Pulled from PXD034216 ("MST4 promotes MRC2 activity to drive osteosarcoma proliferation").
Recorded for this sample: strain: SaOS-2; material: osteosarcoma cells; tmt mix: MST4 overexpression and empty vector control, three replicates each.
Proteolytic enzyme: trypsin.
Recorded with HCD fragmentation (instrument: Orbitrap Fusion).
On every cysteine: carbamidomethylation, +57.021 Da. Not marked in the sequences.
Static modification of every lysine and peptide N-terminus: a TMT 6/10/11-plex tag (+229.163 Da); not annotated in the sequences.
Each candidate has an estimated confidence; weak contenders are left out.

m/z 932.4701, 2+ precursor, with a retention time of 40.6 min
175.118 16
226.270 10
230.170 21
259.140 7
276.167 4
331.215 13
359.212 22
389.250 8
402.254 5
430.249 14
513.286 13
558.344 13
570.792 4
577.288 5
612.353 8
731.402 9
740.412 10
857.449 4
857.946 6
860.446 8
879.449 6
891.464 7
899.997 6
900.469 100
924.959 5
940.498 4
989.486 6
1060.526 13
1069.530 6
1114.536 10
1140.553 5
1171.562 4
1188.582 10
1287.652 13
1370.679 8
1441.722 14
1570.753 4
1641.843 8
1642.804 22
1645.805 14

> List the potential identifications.
  EAM[Oxidation]VQAEEAAAEITR | 99%

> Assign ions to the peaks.
ion	m/z
y1+	175.118
tag ion	230.170
y2-NH3+	259.140
y2+	276.167
a1+	331.215
b1+	359.212
y3+	389.250
a2+	402.254
b2+	430.249
b3-CH4SO+	513.286
b3+	577.288
b4-CH4SO+	612.353
y7+	731.402
b5-CH4SO+	740.412
y8+	860.446
precursor-CH4SO++	900.469
b7-CH4SO+	940.498
y9+	989.486
y10+	1060.526
b8-CH4SO+	1069.530
y11-NH3+	1171.562
y11+	1188.582
y12+	1287.652
y13-CH4SO+	1370.679
y14-CH4SO+	1441.722
b13-H2O+	1570.753

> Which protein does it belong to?
Nucleolar protein 56 (NOP56, O00567), residues 423 to 437.

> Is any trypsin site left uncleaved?
Zero missed sites.